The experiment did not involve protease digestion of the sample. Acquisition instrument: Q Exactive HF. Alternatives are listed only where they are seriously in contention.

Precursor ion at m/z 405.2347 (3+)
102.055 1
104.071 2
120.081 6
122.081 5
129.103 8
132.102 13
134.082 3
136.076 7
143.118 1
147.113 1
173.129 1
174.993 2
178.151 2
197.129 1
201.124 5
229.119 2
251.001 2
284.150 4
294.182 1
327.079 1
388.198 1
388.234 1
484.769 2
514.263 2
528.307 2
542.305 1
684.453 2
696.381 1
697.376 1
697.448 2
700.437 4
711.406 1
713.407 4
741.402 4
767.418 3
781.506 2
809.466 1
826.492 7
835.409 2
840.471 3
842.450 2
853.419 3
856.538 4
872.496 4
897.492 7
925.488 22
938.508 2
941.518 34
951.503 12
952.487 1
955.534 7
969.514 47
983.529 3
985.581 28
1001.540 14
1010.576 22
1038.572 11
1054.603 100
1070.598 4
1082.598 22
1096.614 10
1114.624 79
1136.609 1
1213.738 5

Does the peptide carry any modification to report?
The answer is no.

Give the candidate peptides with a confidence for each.
VEERPRTTLI [near certain]

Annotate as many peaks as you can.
{"immonium E": 102.055, "y1": 132.102, "a2": 201.124, "b2": 229.119, "b4": 514.263, "y6": 700.437, "b6": 767.418, "y7": 856.538, "a8": 941.518, "b8-H2O": 951.503, "b8-NH3": 952.487, "b8": 969.514, "y8": 985.581, "a9": 1054.603, "b9": 1082.598, "y9-H2O": 1096.614, "y9": 1114.624}

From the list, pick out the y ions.
y1, y6, y7, y8 and y9.

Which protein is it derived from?
Helicase-like transcription factor (HLTF, Q14527), residues 471 to 480.